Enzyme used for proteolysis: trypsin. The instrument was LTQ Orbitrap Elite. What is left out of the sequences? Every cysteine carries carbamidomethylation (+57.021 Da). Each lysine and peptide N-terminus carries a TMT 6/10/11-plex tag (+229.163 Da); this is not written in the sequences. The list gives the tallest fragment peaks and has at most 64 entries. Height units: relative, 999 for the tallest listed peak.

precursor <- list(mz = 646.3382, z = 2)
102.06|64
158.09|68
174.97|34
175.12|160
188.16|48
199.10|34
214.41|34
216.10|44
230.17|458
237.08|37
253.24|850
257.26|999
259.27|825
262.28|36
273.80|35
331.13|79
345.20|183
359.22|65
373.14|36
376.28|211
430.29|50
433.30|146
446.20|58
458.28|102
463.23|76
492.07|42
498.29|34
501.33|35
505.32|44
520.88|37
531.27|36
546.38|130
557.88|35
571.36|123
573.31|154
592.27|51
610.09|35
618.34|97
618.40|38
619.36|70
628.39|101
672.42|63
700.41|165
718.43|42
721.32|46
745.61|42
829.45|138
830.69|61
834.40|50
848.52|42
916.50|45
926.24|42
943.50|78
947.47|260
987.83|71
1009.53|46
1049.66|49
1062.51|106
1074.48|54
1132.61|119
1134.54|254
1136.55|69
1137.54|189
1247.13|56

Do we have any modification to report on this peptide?
Nope.

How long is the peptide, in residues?
It has 9 residues.

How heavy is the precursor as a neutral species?
In daltons, 1290.662, from (m/z − 1.00728) × 2.

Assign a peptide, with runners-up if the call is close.
DILEENSSR (99%)

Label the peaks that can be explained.
y1 at 175.12 | y4 at 463.23 | y5 at 592.27 | y6 at 721.32 | y7 at 834.40 | y8 at 947.47 | b1 at 345.20 | b2 at 458.28 | b3 at 571.36 | b4 at 700.41 | b5 at 829.45 | b6 at 943.50 | y1-NH3 at 158.09 | y4-NH3 at 446.20 | a2 at 430.29 | a4 at 672.42 | int. ENS at 331.13 | int. EEN at 373.14 | imm. E at 102.06 | cleaved tag at 230.17

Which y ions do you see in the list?
y1, y4, y5, y6, y7 and y8.